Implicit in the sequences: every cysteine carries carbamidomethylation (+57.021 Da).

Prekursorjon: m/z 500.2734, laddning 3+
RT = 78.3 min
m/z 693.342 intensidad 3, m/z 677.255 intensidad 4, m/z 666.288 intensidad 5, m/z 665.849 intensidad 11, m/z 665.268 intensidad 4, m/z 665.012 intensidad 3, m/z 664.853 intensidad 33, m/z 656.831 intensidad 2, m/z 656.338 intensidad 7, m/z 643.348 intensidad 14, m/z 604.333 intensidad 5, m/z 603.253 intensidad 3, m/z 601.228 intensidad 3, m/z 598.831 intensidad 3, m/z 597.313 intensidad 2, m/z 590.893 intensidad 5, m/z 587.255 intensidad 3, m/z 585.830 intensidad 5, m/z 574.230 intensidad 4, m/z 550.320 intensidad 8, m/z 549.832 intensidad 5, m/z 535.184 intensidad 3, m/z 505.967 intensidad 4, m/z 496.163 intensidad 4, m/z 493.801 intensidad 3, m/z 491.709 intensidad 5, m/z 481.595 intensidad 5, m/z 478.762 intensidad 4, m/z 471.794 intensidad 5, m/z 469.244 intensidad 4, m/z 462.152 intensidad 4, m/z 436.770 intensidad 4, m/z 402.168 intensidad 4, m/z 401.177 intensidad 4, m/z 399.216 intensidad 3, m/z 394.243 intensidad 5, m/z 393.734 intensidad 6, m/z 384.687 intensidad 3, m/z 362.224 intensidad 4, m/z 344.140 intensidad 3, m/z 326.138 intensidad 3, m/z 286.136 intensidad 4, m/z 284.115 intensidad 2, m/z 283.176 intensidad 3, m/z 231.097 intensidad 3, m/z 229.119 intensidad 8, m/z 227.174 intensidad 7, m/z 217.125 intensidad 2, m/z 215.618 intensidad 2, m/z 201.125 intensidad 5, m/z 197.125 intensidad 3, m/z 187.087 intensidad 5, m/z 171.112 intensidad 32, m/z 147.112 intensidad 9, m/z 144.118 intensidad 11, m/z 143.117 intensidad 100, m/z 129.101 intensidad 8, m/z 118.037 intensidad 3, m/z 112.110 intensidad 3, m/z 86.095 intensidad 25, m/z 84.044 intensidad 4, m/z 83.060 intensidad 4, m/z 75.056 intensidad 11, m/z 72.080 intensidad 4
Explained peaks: none
Proposed peptides: no reliable match
Observed mass: 1497.798 Da

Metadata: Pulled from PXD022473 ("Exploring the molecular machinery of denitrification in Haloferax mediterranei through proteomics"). The sample comes from Haloferax mediterranei ATCC 33500. Experimental condition: strain: R-4 (ATCC 33500); material: membrane fraction (detergent micelles); genotype: wild type; treatment: anaerobic with 50 mM nitrate (denitrifying); time: 6 days anaerobic incubation; medium: 20% salt water with 0.5% yeast extract; extract: Triton X-100 solubilised membrane proteins; method: reversed-phase peptide LC, positive ESI QTOF, Auto MS/MS. Digestion enzyme: trypsin. Fragmented using CID.